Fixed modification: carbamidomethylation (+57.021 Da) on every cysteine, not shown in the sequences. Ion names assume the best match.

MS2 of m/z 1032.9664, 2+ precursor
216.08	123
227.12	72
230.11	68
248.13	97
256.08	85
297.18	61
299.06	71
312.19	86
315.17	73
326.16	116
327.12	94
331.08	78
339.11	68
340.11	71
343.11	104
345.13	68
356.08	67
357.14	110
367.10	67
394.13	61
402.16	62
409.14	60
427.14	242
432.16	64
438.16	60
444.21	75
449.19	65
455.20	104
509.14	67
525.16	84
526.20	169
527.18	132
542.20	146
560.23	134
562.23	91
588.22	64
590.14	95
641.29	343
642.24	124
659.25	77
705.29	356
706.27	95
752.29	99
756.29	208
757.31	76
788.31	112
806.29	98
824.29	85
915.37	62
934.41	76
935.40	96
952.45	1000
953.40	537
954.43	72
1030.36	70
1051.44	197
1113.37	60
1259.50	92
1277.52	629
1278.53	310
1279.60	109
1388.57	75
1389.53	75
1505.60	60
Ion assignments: 248.13: y2 +TK, 526.20: y4 +YD, 641.29: y5 +D, 756.29: y6 +D, 952.45: y8 +PV, 1051.44: y9 +V, 1277.52: y11 +PE, 1505.60: y13 +VE, 432.16: b5, 560.23: b6 +Q, 659.25: b7 +V, 788.31: b8 +E, 1113.37: b11 +PEV, 230.11: y2-18, 509.14: y4-17, 934.41: y8-18, 935.40: y8-17, 1259.50: y11-18, 1388.57: y12-18, 1389.53: y12-17, 256.08: b3-18, 542.20: b6-18, 757.31: y6 M+1, 953.40: y8 M+1, 1278.53: y11 M+1
Best match: AN[Deamidated]SASQVEPEVPVDDYDTK
Match confidence: 0.95
PTMs: deamidation on N2
Chemical formula: C87H133N21O37
Matched intensity: 57%
Backbone bonds with an ion: 10 of 18
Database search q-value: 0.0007
Protein: Rho termination factor-like (Tery_0149, Q11A30)
Protein's organism: Trichodesmium erythraeum
Stretches of unproven order: A1-S5, P9-E10, P12-V13, Y16-D17, T18-K19

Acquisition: This sample is of Trichodesmium erythraeum IMS101 origin. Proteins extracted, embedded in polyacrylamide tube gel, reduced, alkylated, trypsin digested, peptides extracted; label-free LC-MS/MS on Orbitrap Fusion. The sample: strain: IMS101. Protein digestion was performed with trypsin. The instrument used was Orbitrap Fusion. Fragment masses are of low resolution, good to about 0.5 m/z.